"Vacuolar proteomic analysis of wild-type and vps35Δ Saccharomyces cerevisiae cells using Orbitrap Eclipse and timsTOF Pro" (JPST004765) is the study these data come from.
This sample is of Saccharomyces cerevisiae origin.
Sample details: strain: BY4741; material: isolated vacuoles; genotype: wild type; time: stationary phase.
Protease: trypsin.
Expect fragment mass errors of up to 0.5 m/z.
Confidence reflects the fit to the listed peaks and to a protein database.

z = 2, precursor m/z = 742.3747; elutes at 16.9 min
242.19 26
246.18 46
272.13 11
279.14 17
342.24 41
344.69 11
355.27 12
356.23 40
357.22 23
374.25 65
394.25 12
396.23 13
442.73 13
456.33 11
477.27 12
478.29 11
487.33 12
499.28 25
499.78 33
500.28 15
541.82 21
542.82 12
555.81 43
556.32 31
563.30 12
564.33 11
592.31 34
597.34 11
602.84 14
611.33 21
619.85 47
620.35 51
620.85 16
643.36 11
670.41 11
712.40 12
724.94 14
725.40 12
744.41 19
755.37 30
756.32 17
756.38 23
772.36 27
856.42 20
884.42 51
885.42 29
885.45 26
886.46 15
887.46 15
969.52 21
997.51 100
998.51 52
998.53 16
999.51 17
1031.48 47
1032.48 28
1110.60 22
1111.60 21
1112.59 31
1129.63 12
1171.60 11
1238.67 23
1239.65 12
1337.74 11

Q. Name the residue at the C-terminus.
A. Q = glutamine.

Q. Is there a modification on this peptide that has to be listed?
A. None to report.

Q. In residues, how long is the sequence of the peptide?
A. 12 residues.

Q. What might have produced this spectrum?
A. KGQYDYELIQVQ (prob. 99%)

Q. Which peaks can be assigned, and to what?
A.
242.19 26 ?
246.18 46 y2
272.13 11 ?
279.14 17 ?
342.24 41 ?
344.69 11 ?
355.27 12 ?
356.23 40 y3-H2O
357.22 23 ?
374.25 65 y3
394.25 12 ?
396.23 13 ?
442.73 13 b7^2
456.33 11 ?
477.27 12 b4
478.29 11 ?
487.33 12 y4
499.28 25 b8^2
499.78 33 ?
500.28 15 ?
541.82 21 ?
542.82 12 ?
555.81 43 b9^2
556.32 31 ?
563.30 12 ?
564.33 11 ?
592.31 34 b5
597.34 11 ?
602.84 14 ?
611.33 21 ?
619.85 47 b10^2
620.35 51 ?
620.85 16 ?
643.36 11 ?
670.41 11 ?
712.40 12 y6-NH3
724.94 14 ?
725.40 12 ?
744.41 19 ?
755.37 30 b6
756.32 17 b6 M+1
756.38 23 ?
772.36 27 ?
856.42 20 a7
884.42 51 b7
885.42 29 b7 M+1
885.45 26 ?
886.46 15 ?
887.46 15 ?
969.52 21 a8
997.51 100 b8
998.51 52 b8 M+1
998.53 16 ?
999.51 17 ?
1031.48 47 ?
1032.48 28 ?
1110.60 22 b9
1111.60 21 ?
1112.59 31 ?
1129.63 12 ?
1171.60 11 ?
1238.67 23 b10
1239.65 12 b10 M+1
1337.74 11 b11

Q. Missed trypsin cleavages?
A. Count: 1. Location: after K1.

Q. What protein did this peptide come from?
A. Zinc-dependent endopolyphosphatase (PPN2, P40152), residues 313 to 324.

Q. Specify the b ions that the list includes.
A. b4, b5, b6, b7, b8, b9, b10 and b11.